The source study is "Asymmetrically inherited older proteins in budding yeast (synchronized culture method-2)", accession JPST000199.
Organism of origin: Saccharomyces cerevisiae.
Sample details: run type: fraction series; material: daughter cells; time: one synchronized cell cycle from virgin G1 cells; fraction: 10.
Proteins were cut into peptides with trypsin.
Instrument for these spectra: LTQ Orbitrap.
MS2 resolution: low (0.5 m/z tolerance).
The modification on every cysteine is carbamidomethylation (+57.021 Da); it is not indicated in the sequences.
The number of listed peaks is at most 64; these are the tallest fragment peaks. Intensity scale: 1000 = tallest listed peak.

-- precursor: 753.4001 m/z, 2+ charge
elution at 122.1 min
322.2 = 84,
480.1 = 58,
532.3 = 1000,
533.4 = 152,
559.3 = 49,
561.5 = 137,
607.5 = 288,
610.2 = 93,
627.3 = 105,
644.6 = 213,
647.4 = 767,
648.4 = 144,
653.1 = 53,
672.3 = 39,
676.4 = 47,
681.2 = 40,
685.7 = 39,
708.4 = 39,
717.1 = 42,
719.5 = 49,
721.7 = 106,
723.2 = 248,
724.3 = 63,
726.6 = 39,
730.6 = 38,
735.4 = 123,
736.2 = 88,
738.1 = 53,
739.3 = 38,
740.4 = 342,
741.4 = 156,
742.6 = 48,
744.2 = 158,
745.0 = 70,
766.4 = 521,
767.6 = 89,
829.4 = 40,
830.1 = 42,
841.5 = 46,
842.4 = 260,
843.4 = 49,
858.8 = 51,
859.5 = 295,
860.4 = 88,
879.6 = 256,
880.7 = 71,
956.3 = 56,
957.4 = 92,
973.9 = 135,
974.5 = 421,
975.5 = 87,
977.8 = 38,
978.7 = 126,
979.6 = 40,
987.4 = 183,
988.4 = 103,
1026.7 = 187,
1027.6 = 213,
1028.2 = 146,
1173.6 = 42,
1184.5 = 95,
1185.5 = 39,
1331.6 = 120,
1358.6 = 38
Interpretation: AFNM[Oxidation]FILDPIFR[Label:13C(6)]
Posterior probability: 99%
Chemical formula: C66[13C]6H106N16O17S; Calculated monoisotopic mass: 1504.7844 Da; Bond coverage: 5 of 11; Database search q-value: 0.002; Protein: Elongation factor 2 (EFT1, P32324); Protein positions: 272-283; Protein's organism: Saccharomyces cerevisiae; Observed mass: 1504.786 Da; Order not shown by the fragments: A1-F2, L7-R12
Assigned peaks:
- b4, 480.1
- b5-NH3, 610.2
- b5, 627.3
- y10 2+, 644.6
- b6-NH3, 723.2
- b6-NH3 isotope, 724.3
- b6, 740.4
- b6 isotope, 741.4
- precursor-H2O 2+, 744.2
- y6, 766.4
- y6 isotope, 767.6
- y7, 879.6
- y7 isotope, 880.7
- y8, 1026.7
- y9, 1173.6